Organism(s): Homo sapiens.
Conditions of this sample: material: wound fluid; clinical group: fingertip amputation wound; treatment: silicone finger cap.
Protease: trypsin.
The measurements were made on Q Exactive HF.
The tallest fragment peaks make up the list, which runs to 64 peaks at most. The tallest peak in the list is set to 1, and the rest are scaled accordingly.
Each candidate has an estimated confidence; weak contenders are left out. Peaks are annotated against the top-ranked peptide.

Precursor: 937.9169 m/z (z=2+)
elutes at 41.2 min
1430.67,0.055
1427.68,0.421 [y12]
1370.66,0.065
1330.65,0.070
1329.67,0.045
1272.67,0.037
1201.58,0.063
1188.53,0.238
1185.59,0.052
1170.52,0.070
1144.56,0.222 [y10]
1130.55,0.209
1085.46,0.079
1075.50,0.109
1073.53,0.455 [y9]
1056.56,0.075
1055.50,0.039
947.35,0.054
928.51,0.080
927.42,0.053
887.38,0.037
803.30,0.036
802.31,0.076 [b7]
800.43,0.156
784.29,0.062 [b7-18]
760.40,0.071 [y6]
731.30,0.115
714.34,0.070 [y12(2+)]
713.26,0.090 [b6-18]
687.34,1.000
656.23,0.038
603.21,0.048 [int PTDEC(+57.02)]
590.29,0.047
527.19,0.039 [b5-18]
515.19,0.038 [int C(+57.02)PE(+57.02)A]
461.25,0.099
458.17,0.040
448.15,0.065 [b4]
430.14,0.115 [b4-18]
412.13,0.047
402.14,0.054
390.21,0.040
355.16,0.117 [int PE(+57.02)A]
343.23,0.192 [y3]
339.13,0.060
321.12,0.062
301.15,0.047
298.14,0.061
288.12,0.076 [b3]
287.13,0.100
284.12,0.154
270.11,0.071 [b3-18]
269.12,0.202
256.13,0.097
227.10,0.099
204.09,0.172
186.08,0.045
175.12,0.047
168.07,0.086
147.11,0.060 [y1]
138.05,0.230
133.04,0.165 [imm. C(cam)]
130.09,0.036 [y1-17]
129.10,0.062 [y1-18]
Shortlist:
  EGTC(+57.02)PE(+57.02)APTDEC(+57.02)KPVK (more likely than not, 75%)
Precursor neutral mass: 1873.819 Da